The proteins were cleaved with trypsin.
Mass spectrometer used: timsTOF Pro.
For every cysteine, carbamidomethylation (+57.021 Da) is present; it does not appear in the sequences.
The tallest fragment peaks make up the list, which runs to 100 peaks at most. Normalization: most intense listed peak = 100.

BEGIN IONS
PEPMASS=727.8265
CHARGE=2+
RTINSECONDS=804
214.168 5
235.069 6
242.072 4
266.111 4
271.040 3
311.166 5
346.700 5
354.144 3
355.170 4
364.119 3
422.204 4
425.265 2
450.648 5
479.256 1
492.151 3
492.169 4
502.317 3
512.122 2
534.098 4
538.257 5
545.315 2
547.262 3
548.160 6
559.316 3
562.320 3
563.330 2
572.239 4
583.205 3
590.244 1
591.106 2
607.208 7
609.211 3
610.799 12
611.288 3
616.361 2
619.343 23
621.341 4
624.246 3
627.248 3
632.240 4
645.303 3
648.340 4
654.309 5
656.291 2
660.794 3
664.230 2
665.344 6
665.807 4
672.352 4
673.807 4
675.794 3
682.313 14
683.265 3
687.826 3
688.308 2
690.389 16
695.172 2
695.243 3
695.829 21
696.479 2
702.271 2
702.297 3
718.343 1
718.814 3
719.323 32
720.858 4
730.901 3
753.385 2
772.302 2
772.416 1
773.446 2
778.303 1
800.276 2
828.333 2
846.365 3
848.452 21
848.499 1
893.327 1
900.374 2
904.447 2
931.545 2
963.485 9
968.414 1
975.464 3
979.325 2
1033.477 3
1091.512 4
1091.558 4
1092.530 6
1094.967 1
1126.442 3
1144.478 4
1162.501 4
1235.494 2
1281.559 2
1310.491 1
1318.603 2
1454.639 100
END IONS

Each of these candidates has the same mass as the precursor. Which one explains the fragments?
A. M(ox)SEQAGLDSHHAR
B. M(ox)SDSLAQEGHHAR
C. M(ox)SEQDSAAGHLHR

C
Per candidate, the matched b and y ions number 6 for A, 2 for B and 14 for C.

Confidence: 0.99
Explained peaks:
  1454.64 prec
  719.32 prec-NH3^2
  619.34 y5
  848.45 y8
  695.83 prec-CH4SO^2
  690.39 y6
  610.80 y11^2
  963.49 y9
  607.21 b5
  654.31 y12^2
  1091.51 y10
  572.24 b11^2
  492.17 b4
  1126.44 b11-NH3
  718.81 prec-H2O^2
  364.12 b3
  645.30 y12-H2O^2
  562.32 y4
  425.27 y3
  893.33 b9